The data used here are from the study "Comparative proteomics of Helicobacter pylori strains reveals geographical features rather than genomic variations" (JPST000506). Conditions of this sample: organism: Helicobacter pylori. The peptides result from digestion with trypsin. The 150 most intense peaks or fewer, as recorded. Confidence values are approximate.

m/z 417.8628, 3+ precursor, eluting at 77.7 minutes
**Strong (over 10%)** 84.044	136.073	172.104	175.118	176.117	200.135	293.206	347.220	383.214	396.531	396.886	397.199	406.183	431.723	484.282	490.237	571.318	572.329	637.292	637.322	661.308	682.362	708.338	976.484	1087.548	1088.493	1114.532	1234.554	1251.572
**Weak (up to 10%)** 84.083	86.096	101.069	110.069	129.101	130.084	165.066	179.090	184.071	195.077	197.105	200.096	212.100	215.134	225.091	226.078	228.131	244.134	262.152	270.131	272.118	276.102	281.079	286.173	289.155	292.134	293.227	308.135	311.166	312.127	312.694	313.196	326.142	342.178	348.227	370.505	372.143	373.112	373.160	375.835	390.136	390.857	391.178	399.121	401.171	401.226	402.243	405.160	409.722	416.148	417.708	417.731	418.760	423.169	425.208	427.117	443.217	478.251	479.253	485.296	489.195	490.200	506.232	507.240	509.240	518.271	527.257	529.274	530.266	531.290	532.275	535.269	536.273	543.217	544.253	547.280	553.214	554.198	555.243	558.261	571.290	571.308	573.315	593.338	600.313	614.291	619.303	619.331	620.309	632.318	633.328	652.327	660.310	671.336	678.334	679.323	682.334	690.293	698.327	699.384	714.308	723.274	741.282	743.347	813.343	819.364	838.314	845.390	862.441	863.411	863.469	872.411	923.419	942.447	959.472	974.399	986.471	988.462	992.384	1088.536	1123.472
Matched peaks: 484.282 (y4) | 571.318 (y5) | 699.384 (y6) | 862.441 (y7) | 431.723 (y7^2) | 976.484 (y8) | 276.102 (b2) | 390.136 (b3) | 553.214 (b4) | 992.384 (b8) | 129.101 (y1-H2O) | 130.084 (y1-NH3) | 682.362 (y6-NH3) | 959.472 (y8-NH3) | 544.253 (y9-NH3^2) | 373.112 (b3-NH3) | 396.531 (parent-CH4SO^3) | 1251.572 (parent) | 84.044 (imm. Q-NH3) | 86.096 (imm. L/I) | 110.069 (imm. H) | 136.073 (imm. Y)
Hits:
#1 M(ox)QNYQSHSIK	near certain
PTMs: oxidation on M1 | Elemental formula: C52H82N16O18S | Calculated monoisotopic mass: 1250.5714 Da | Backbone bonds with an ion: 6 of 9 | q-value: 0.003 | Neutral mass: 1250.567 Da